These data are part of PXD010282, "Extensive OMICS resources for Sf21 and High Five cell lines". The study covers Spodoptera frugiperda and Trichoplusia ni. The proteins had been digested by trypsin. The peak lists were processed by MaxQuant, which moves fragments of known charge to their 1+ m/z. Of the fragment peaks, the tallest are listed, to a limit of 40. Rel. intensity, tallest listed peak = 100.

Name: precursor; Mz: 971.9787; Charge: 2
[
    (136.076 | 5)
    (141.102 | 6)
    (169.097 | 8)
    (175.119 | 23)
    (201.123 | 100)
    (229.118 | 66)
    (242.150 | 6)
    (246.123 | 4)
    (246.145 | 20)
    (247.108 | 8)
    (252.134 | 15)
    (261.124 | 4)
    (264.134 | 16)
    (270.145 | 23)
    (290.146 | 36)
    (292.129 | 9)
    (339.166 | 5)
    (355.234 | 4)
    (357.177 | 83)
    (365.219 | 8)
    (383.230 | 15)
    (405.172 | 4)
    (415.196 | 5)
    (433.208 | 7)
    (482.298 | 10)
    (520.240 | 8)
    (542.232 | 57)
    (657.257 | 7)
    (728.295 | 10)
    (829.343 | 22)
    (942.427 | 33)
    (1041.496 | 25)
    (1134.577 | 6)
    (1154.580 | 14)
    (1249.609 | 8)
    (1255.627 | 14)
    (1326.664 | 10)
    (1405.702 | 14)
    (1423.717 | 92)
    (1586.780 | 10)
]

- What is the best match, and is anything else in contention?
  DIQYPATLVLTADHDDR
Certainty: 99%
Lower-ranked matches: -

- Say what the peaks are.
  175.119 [y1], 290.146 [y2], 405.172 [y3], 542.232 [y4], 657.257 [y5], 728.295 [y6], 829.343 [y7], 942.427 [y8], 1041.496 [y9], 1154.580 [y10], 1255.627 [y11], 1326.664 [y12], 1423.717 [y13], 1586.780 [y14], 229.118 [b2], 357.177 [b3], 520.240 [b4], 1405.702 [y13-H2O], 339.166 [b3-H2O], 201.123 [a2], 141.102 [internal PA-CO], 169.097 [internal PA], 242.150 [internal IQ], 252.134 [internal PAT-H2O], 261.124 [internal YP], 264.134 [internal QY-CO], 270.145 [internal PAT], 292.129 [internal QY], 383.230 [internal PATL], 433.208 [internal YPAT], 482.298 [internal PATLV], 136.076 [imm. Y]

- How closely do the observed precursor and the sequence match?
  Calculated m/z: 971.9789; error: -0.2 ppm.

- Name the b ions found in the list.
  b2, b3 and b4.

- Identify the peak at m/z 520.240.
  m/z 520.240, ion b4, the first 4 residues (DIQY), charge 1+.